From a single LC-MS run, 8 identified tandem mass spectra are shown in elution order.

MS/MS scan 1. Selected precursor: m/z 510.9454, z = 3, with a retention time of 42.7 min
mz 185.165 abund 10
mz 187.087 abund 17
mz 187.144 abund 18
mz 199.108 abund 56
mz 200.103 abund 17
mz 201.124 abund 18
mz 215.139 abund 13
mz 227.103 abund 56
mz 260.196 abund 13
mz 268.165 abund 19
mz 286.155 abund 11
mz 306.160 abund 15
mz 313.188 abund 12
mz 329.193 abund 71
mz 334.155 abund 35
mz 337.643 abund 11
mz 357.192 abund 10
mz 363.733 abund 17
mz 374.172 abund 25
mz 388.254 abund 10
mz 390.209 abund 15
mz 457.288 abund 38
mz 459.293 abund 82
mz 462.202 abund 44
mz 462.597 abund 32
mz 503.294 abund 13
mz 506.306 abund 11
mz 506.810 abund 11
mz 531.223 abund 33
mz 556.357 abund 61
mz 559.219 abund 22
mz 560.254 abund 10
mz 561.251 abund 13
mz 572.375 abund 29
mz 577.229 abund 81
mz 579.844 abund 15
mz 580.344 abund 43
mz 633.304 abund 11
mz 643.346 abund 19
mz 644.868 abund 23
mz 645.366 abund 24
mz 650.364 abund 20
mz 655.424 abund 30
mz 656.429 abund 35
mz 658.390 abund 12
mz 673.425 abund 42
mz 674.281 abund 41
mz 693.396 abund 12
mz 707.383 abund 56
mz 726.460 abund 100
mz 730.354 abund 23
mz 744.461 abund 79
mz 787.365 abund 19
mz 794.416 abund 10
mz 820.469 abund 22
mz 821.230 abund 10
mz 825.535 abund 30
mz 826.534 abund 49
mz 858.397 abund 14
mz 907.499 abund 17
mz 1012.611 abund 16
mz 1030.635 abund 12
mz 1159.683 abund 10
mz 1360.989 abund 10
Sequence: SKMDDPIATIAQLK
Probability correct: 99%
Lower-ranked matches: none in contention
Error: +1.3 ppm
Explained intensity: 33%
Backbone bonds with an ion: 9 of 13
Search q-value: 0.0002
Protein match: Aconitate hydratase B (acn, Q8KEY9)
Observed mass: 1529.814 Da
Matched peaks:
459.293: y4
577.229: b5
744.461: y7
199.108: b2-NH3
462.202: b4
673.425: y6
674.281: b6
572.375: y5
559.219: b5-H2O
787.365: b7
363.733: y7-H2O^2
858.397: b8
260.196: y2
313.188: internal-IAQ
337.643: b6^2
388.254: y3
Likely co-fragmented peptide: GSPEFWVAVVKPGR (3+), giving y3 329.193, y4 457.288, y5 556.357, y6 655.424, y7 726.460, y8 825.535

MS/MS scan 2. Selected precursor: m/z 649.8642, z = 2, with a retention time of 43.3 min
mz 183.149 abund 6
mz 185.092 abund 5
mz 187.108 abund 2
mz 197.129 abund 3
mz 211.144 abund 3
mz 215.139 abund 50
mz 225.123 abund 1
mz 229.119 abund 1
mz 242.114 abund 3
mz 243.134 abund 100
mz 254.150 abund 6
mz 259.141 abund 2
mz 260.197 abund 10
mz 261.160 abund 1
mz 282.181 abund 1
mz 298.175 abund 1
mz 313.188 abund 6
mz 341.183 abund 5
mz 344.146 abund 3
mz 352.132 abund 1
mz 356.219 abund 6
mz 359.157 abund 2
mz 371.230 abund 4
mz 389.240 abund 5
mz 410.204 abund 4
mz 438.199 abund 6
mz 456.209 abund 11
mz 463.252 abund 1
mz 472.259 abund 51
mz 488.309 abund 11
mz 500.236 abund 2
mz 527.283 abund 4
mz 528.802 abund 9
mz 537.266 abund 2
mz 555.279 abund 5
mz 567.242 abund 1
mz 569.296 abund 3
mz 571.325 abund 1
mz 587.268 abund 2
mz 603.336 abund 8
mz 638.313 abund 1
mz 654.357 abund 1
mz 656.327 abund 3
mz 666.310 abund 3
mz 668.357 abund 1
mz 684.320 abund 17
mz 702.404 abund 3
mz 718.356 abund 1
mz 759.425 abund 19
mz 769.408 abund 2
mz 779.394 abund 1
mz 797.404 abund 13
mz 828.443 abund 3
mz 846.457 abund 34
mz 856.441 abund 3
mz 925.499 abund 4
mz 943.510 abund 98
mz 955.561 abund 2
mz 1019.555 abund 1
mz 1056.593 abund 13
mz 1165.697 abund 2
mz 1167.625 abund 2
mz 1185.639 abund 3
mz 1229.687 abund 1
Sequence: LELPSGVDVEIK
Probability correct: 99%
Lower-ranked matches: none in contention
Error: +0.7 ppm
Explained intensity: 83%
Backbone bonds with an ion: 10 of 11
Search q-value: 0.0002
Protein match: Small ribosomal subunit protein uS10 (rpsJ, Q8KAH1)
Observed mass: 1297.714 Da
Matched peaks:
243.134: b2
943.510: y9
472.259: y9^2
215.139: a2
846.457: y8
759.425: y7
1056.593: y10
456.209: internal-PSGVD
488.309: y4
260.197: y2
528.802: y10^2
603.336: y5
356.219: b3
183.149: internal-LP-CO
185.092: internal-PS
555.279: internal-PSGVDV
389.240: y3
341.183: internal-PSGV
925.499: y9-H2O
371.230: y3-H2O
211.144: internal-LP
344.146: internal-DVE
702.404: y6
828.443: y8-H2O
242.114: internal-PSG
1185.639: y11
359.157: internal-SGVD
1167.625: y11-H2O
229.119: internal-VE
463.252: y9-H2O^2
298.175: internal-LPS
225.123: b2-H2O

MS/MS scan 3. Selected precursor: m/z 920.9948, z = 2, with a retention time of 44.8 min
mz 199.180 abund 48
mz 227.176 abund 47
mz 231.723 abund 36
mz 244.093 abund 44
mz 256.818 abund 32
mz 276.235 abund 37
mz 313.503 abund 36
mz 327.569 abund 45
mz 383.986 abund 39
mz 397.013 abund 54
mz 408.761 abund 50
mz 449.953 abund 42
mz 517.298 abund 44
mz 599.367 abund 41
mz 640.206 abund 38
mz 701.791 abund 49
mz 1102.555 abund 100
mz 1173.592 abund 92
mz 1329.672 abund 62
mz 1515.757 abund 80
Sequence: LLVGEGVATSGYSTFAIR
Probability correct: 90%
Lower-ranked matches: none in contention
Error: +1.1 ppm
Explained intensity: 46%
Backbone bonds with an ion: 5 of 17
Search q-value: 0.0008
Protein match: Cell shape-determining protein MreC (CT0568, Q8KEW4)
Observed mass: 1839.975 Da
Matched peaks:
1102.555: y10
1173.592: y11
1515.757: y15
1329.672: y13
199.180: a2
227.176: b2
244.093: internal-GEG

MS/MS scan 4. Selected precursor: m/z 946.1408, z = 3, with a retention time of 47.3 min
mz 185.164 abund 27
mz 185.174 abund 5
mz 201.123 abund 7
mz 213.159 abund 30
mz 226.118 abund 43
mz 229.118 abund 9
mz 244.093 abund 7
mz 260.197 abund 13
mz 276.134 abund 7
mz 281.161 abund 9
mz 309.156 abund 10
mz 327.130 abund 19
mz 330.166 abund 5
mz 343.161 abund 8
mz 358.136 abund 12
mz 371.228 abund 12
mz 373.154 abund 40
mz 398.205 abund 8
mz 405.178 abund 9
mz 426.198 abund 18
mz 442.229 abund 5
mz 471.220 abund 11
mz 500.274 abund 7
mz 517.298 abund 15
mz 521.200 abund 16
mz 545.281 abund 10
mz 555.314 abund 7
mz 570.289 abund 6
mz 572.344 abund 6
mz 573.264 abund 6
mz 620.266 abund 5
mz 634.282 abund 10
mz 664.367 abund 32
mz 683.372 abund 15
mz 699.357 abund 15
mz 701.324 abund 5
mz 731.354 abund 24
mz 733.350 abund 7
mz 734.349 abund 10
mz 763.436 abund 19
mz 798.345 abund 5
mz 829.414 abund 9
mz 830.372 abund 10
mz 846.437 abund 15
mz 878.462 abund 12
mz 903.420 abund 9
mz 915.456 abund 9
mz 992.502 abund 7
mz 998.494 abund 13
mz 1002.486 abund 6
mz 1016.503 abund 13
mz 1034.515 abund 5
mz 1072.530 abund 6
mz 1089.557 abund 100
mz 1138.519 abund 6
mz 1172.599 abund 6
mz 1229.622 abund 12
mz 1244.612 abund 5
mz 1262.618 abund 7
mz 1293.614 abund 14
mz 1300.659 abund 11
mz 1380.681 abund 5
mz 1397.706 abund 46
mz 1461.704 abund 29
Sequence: IVINDQYSTVELPAGM[Oxidation]PNDVFQELK
Probability correct: 99%
Lower-ranked matches: none in contention
Error: +0.2 ppm
Explained intensity: 85%
Backbone bonds with an ion: 15 of 24
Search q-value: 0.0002
Protein match: ATP-dependent RNA helicase DeaD (deaD-1, Q8KET5)
Observed mass: 2835.401 Da
Matched peaks:
1089.557: y9
1397.706: y13-CH4SO
226.118: internal-PAG
373.154: internal-PAGM[Oxidation]
664.367: y5
213.159: b2
1461.704: y13
185.164: a2
731.354: y13^2
763.436: y6
327.130: internal-PND
426.198: internal-PNDV
521.200: internal-NDQY
846.437: b7
699.357: y13-CH4SO^2
683.372: b6
517.298: y4
1293.614: y11
260.197: y2
1016.503: b9-H2O
1229.622: y11-CH4SO
371.228: y3-H2O
878.462: y7
358.136: internal-NDQ
1300.659: y12-CH4SO
471.220: internal-INDQ
545.281: y9^2
405.178: internal-FQE
915.456: b8-H2O
229.118: internal-VE
829.414: b7-NH3
343.161: internal-IND
992.502: y8
1262.618: b11
201.123: internal-TV
276.134: internal-FQ
555.314: b5
244.093: internal-DQ
500.274: y4-NH3
1072.530: y9-NH3
573.264: internal-PNDVF
1172.599: y10-CH4SO
1034.515: b9
701.324: internal-PNDVFQ
330.166: internal-TVE
442.229: internal-VIND
1244.612: b11-H2O

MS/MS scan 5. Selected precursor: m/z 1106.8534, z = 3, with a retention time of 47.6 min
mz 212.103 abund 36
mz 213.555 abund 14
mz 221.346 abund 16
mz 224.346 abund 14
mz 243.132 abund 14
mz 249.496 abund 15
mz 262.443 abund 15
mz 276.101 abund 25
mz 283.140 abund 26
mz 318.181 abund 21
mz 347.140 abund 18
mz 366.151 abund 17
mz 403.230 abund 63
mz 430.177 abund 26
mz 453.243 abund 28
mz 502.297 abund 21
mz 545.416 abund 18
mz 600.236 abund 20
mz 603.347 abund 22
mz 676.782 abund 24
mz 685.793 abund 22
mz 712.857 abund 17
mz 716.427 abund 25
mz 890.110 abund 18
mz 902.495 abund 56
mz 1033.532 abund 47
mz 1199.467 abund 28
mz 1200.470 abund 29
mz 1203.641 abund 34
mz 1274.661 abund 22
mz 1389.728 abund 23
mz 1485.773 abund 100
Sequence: AGM[Oxidation]ATNTDYSNGVAVFAM[Oxidation]PNAGLMGELTVGAQK
Probability correct: 90%
Lower-ranked matches: none in contention
Error: +0.5 ppm
Explained intensity: 73%
Backbone bonds with an ion: 11 of 32
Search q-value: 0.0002
Protein match: Ysc84 actin-binding domain-containing protein (CT2216, Q8KAE7)
Observed mass: 3317.538 Da
Matched peaks:
1485.773: y15
403.230: y4
902.495: y9
1033.532: y10
212.103: b3-CH4SO
1203.641: y12
1200.470: b12 M+1
453.243: internal-PNAGL
1199.467: b12
430.177: b5-H2O
283.140: b4-CH4SO
276.101: b3
716.427: y7
603.347: y6
502.297: y5
318.181: internal-AVF
347.140: b4
366.151: internal-FAM[Oxidation]
243.132: internal-EL

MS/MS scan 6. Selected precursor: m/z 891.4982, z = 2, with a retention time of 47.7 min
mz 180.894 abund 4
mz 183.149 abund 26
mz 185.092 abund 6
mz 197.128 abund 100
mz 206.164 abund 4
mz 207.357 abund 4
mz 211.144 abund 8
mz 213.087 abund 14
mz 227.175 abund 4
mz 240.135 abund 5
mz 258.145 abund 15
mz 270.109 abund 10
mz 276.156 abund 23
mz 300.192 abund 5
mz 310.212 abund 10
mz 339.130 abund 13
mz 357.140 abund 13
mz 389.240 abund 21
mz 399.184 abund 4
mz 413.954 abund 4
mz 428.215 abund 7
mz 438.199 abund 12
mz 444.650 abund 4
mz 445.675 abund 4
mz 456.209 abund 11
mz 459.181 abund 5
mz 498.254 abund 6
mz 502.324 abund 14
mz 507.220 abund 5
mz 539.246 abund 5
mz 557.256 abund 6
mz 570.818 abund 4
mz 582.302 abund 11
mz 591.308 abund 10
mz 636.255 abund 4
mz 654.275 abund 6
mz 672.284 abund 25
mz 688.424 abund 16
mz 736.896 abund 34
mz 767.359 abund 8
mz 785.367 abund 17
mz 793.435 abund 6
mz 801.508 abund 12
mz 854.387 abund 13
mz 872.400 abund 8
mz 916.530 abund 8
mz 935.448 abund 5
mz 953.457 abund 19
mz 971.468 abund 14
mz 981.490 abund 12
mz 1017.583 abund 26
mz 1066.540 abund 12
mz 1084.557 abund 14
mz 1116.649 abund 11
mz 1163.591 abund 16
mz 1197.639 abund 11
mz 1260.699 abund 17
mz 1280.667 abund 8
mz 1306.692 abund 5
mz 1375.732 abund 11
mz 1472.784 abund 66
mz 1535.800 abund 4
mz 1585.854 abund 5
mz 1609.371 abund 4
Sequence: VPIPDGSVTDLSVIIEK
Probability correct: 99%
Lower-ranked matches: none in contention
Error: -0.2 ppm
Explained intensity: 66%
Backbone bonds with an ion: 12 of 16
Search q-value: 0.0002
Protein match: Glyceraldehyde-3-phosphate dehydrogenase (gapA, Q8KCE2)
Observed mass: 1780.982 Da
Matched peaks:
197.128: b2
1472.784: y14
736.896: y14^2
183.149: internal-PI-CO
1017.583: y9
276.156: y2
389.240: y3
1260.699: y12
688.424: y6
1163.591: b12-H2O
258.145: y2-H2O
502.324: y4
213.087: internal-PD
357.140: internal-PDGS
981.490: b10
801.508: y7
456.209: internal-PDGSV
1116.649: y10
1375.732: y13
310.212: b3
270.109: internal-PDG
211.144: internal-PI
916.530: y8
1280.667: b13
185.092: internal-PD-CO
793.435: y15^2
557.256: internal-PDGSVT
300.192: internal-LSV
1585.854: y15
227.175: internal-II

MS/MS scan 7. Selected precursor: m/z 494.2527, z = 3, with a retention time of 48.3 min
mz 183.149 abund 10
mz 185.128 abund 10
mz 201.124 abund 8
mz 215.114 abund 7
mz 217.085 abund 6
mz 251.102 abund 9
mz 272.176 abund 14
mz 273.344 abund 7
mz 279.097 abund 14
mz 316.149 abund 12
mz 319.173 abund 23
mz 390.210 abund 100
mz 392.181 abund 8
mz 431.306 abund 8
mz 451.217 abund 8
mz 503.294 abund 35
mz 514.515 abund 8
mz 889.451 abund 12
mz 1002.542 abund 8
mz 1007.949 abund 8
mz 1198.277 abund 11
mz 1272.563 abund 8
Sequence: TVDYIAEWIASGR
Probability correct: 99%
Lower-ranked matches: none in contention
Error: +0.3 ppm
Explained intensity: 74%
Backbone bonds with an ion: 7 of 12
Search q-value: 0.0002
Protein match: Glycosyltransferase (CT0344, Q8KFI2)
Observed mass: 1479.736 Da
Matched peaks:
390.210: y4
503.294: y5
319.173: y3
279.097: internal-DY
316.149: b3
889.451: y8
185.128: internal-IA
251.102: internal-DY-CO
1002.542: y9
201.124: b2
392.181: internal-DYI
215.114: y2-NH3

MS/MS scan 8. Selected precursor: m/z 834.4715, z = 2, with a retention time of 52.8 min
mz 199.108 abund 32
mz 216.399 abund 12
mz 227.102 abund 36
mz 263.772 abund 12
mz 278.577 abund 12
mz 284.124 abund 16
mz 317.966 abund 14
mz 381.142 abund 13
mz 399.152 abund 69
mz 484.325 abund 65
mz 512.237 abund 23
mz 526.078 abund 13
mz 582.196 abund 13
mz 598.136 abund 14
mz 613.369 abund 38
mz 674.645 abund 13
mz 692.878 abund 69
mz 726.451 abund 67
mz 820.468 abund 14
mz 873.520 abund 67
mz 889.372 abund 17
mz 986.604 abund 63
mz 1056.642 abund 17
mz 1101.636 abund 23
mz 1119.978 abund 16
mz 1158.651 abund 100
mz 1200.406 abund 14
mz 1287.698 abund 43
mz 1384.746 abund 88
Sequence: IGLPEGDLFLEPVLR
Probability correct: 99%
Lower-ranked matches: none in contention
Error: -0.6 ppm
Explained intensity: 81%
Backbone bonds with an ion: 9 of 14
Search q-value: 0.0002
Protein match: ATPase AAA-type core domain-containing protein (CT0993, Q8KDQ2)
Observed mass: 1666.928 Da
Matched peaks:
1158.651: y10
1384.746: y12
399.152: internal-PEGD
692.878: y12^2
873.520: y7
726.451: y6
484.325: y4
986.604: y8
1287.698: y11
613.369: y5
227.102: internal-PE
199.108: internal-PE-CO
1101.636: y9
512.237: internal-PEGDL
284.124: internal-PEG

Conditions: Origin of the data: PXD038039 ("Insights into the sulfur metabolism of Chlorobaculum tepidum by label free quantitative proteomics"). The sample was taken from Chlorobaculum tepidum TLS. Sample conditions: material: extracellular sulfur globules; time: 40 hours post incubation. Proteins were digested with trypsin. Acquired with HCD fragmentation.